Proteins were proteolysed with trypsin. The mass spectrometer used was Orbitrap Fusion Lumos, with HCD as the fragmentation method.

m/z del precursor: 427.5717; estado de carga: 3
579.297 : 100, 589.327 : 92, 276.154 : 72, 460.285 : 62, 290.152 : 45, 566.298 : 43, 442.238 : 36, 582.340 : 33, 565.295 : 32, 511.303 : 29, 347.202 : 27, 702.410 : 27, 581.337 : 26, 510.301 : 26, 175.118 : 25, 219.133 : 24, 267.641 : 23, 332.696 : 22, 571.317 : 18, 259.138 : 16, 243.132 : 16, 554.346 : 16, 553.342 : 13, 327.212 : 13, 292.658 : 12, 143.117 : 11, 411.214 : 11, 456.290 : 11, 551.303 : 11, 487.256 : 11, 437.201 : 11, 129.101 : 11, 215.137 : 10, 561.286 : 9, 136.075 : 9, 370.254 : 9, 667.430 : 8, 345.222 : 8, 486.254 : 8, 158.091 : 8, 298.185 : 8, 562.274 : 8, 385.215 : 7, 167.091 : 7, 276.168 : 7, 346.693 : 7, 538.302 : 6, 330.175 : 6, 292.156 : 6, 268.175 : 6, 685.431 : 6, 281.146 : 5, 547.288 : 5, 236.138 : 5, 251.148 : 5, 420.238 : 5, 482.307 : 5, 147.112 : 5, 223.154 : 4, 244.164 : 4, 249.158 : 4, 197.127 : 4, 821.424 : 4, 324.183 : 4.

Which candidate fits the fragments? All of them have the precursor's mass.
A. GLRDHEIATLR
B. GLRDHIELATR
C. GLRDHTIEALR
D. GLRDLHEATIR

B, GLRDHIELATR. Count the b and y ions that match: 10 for A, 14 for B, 7 for C and 9 for D.

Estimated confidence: secure, 99%
Annotation: 579.297 [b5], 589.327 [y5], 460.285 [y4], 290.152 [b5^2+], 442.238 [b4], 347.202 [y3], 702.410 [y6], 175.118 [y1], 571.317 [y5-H2O], 259.138 [y2-NH3], 243.132 [internal IE], 327.212 [b3], 143.117 [a2], 411.214 [b7^2+], 551.303 [a5], 215.137 [internal IE-CO], 561.286 [b5-H2O], 158.091 [y1-NH3], 562.274 [b5-NH3], 385.215 [internal LRD], 276.168 [y2], 346.693 [b6^2+], 330.175 [y3-NH3], 281.146 [b5-H2O^2+], 547.288 [y9-NH3^2+], 251.148 [internal HI], 420.238 [y7^2+], 223.154 [internal HI-CO], 821.424 [b7]